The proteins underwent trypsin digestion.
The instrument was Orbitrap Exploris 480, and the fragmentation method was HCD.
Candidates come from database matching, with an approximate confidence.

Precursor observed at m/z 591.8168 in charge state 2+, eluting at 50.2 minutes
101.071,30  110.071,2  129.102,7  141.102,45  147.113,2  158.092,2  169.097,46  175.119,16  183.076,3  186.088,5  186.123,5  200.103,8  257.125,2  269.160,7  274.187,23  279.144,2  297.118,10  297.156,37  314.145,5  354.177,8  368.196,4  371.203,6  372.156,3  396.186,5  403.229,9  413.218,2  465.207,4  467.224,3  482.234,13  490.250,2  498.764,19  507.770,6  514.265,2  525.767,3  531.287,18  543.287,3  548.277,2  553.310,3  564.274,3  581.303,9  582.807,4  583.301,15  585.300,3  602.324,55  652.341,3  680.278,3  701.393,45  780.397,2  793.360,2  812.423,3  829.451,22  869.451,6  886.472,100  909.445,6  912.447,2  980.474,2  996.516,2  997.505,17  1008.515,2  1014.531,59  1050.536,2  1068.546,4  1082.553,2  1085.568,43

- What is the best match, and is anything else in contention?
  PAQGQVAQEVR [99%]

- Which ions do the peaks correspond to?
  101.071 = Imm-Q, 141.102 = a2, 158.092 = y1-NH3, 169.097 = b2, 175.119 = y1, 186.088 = QG internal, 200.103 = AQ internal, 257.125 = AQG internal, 269.160 = a3, 274.187 = y2, 279.144 = b3-H2O, 297.156 = b3, 314.145 = QGQ internal, 354.177 = b4, 403.229 = y3, 465.207 = b5-NH3, 482.234 = b5, 498.764 = y9-H2O++, 507.770 = y9++, 514.265 = y4-NH3, 531.287 = y4, 543.287 = y10++, 553.310 = a6, 564.274 = b6-NH3, 581.303 = b6, 582.807 = p-H2O++, 583.301 = p-NH3++, 585.300 = y5-NH3, 602.324 = y5, 652.341 = b7, 701.393 = y6, 780.397 = b8, 812.423 = y7-NH3, 829.451 = y7, 869.451 = y8-NH3, 886.472 = y8, 909.445 = b9, 996.516 = y9-H2O, 997.505 = y9-NH3, 1008.515 = b10, 1014.531 = y9, 1068.546 = y10-NH3, 1085.568 = y10